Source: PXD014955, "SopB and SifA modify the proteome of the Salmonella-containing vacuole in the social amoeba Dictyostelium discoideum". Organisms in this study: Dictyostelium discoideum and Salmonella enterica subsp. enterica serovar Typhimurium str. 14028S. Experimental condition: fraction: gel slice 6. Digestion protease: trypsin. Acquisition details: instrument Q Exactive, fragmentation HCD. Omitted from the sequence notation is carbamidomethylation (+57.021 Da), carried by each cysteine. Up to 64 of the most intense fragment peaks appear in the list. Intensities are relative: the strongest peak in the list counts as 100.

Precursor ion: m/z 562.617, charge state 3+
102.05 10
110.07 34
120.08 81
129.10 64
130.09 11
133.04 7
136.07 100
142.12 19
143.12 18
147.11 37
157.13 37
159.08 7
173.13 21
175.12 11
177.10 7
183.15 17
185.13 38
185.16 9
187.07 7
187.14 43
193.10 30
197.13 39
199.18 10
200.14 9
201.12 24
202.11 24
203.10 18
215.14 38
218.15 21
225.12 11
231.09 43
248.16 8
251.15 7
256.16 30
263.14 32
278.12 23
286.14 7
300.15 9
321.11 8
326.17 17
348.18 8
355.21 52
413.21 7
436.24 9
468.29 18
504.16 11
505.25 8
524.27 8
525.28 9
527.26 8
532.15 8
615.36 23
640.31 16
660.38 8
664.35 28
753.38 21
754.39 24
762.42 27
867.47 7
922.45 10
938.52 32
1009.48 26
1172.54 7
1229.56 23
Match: ITELGYSCFFIHAK
ID confidence: 99%
Alternative assignments: none
Modified residues: only the fixed ones
Theoretical neutral mass: 1684.8283 Da
Share of listed intensity explained: 58%
Cleavages seen: 11 of 13
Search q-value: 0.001
Protein match: Probable ATP-dependent RNA helicase ddx6 (ddx6, Q54E49)
Protein positions: 306-319
Observed mass: 1684.829 Da
Fragment ions: 102.05: Imm-E, 110.07: Imm-H, 120.08: Imm-F, 129.10: y1-H2O, 130.09: y1-NH3, 133.04: Imm-C(cam), 136.07: Imm-Y, 147.11: y1, 187.14: a2, 197.13: b2-H2O, 200.14: y2-H2O, 201.12: y2-NH3, 203.10: internal TE-CO, 215.14: b2, 218.15: y2, 231.09: internal TE, 251.15: internal IH, 300.15: internal ELG, 326.17: b3-H2O, 355.21: y3, 468.29: y4, 505.25: y8^2, 615.36: y5, 762.42: y6, 922.45: y7, 1009.48: y8, 1172.54: y9, 1229.56: y10